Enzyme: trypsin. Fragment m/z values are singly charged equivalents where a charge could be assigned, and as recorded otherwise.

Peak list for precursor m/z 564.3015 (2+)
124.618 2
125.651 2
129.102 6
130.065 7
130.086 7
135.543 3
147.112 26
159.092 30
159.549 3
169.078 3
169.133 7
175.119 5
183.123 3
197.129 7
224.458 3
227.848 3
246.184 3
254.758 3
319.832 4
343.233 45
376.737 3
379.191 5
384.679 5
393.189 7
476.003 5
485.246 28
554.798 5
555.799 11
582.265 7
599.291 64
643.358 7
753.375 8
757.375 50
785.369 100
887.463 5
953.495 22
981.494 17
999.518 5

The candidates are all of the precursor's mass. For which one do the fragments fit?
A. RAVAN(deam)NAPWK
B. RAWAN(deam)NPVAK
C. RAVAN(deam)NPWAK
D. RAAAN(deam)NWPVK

D - RAAAN(deam)NWPVK. Matched b and y ions stand at 2 for A, 2 for B, 2 for C and 9 for D.

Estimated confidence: probable, 95%
Peaks accounted for: y1-18 = 129.102; y1-17 = 130.086; y1 = 147.112; W immonium = 159.092; int PV-28 = 169.133; int PV = 197.129; y2 = 246.184; y3 = 343.233; b7-17^2 = 384.679; b7^2 = 393.189; b5 = 485.246; b6-17 = 582.265; b6 = 599.291; y5 = 643.358; a7 = 757.375; b7 = 785.369; a9 = 953.495; b9 = 981.494